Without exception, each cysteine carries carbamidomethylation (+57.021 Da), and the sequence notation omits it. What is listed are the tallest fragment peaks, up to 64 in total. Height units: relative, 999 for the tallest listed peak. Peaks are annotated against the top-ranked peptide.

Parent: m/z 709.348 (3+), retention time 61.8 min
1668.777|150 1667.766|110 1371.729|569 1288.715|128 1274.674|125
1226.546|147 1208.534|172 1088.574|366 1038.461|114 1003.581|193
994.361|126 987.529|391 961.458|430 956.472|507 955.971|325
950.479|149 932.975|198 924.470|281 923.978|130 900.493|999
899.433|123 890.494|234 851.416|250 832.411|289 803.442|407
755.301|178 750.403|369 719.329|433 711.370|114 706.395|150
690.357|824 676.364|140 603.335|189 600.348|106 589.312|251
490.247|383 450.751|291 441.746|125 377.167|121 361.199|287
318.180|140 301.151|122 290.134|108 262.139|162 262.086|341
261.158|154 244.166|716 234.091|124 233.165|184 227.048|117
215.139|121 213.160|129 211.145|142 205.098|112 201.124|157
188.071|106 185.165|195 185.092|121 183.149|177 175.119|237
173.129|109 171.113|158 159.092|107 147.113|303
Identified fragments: immonium W (159.092); internal-VT-CO (173.129); y1 (175.119); internal-PL-CO (183.149); internal-PS (185.092); internal-VT (201.124); internal-PL (211.145); internal-LT (215.139); a2 (234.091); b2 (262.086); y2 (361.199); y7-H2O++ (441.746); y7++ (450.751); y4 (589.312); y5 (690.357); y6 (803.442); y7 (900.493); y16-H2O++ (923.978); y16-NH3++ (924.470); y16++ (932.975); y8 (987.529); b9 (1038.461); y9 (1088.574); b11-H2O (1208.534); b11 (1226.546); y11 (1274.674); y12 (1371.729)
Call: TCQVEHPSVTSPLTVEWR
Reliability: confident
Chemical formula: C92H144N26O30S
Theoretical neutral mass: 2125.0262 Da
Intensity explained: 48%
Measured neutral mass: 2125.022 Da
Residues the ladder does not order: T1-C2, Q3-H6, S8-V9, V15-E16

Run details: In terms of species, the sample is from Homo sapiens. Experimental condition: material: lung tissue; clinical group: lung adenocarcinoma tumor; method: nanoLC-MS/MS, Q Exactive Plus, data-dependent, label-free. Fragmented using HCD.